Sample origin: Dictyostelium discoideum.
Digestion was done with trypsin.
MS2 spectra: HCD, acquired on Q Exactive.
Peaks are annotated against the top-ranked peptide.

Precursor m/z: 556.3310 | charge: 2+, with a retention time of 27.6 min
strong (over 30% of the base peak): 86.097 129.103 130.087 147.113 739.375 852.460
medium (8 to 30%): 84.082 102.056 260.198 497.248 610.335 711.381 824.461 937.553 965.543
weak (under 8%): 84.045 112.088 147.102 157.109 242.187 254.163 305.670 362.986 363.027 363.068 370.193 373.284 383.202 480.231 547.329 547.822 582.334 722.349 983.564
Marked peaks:
y1 +K 147.113
y2 +L 260.198
y3 +I 373.284
b2 +RP 254.163
b3 +E 383.202
b4 +N 497.248
b5 +L 610.335
b5(2+) 305.670
b6 +E 739.375
b6(2+) 370.193
b7 +I 852.460
b8 +L 965.543
y1-18 129.103
y1-17 130.087
y2-18 242.187
b6-17 722.349
a5 582.334
a6 711.381
a7 824.461
a8 937.553
precursor-18(2+) 547.329
precursor-17(2+) 547.822
imm(E-18) 84.045
imm(K-17) 84.082
imm(L/I) 86.097
imm(E) 102.056
imm(R-17) 112.088
Possible identities:
- RPENLEILK (confidence 0.99)
Modified residues: none
Elemental formula: C49H86N14O15
Precursor error: +7.0 ppm
Matched intensity: 96%
Cleavages seen: 7 of 8
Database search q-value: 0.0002
Order not fixed by the main ion series: R1-P2